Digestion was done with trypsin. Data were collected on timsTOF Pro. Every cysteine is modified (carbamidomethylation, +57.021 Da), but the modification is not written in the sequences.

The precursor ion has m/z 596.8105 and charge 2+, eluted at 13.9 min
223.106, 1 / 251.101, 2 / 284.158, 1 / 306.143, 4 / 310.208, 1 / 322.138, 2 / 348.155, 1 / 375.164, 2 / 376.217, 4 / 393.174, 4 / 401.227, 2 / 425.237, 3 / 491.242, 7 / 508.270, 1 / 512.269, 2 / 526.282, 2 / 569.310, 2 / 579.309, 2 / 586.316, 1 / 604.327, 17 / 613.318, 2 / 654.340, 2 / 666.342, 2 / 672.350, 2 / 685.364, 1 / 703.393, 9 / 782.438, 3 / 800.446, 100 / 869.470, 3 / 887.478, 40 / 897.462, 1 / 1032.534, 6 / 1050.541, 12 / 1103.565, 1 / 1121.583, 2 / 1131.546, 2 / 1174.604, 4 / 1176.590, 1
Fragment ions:
mz,ion
376.217,y4
491.242,y5
604.327,y6
703.393,y7
800.446,y8
887.478,y9
1050.541,y10
1121.583,y11
306.143,b3
393.174,b4
586.316,y6-H2O
782.438,y8-H2O
869.470,y9-H2O
1032.534,y10-H2O
1103.565,y11-H2O
375.164,b4-H2O
223.106,int YS-CO
251.101,int YS
284.158,int SPV
310.208,int PVL
322.138,int AYS
348.155,int YSP
425.237,int PVLD
526.282,int PVLDT
Sequences that fit:
#1 AAYSPVLDTAGK | high
Molecular formula: C53H85N13O18 | Monoisotopic mass: 1191.6136 Da | Mass error: -6.0 ppm | Intensity explained: 90% | Source protein: Methyl-accepting chemotaxis protein McpR, putative (CC_2810, Q9A4M0) | Location: 78-89 | Taxon: Caulobacter vibrioides | Neutral mass: 1191.606 Da | Stretches of unproven order: T9-K12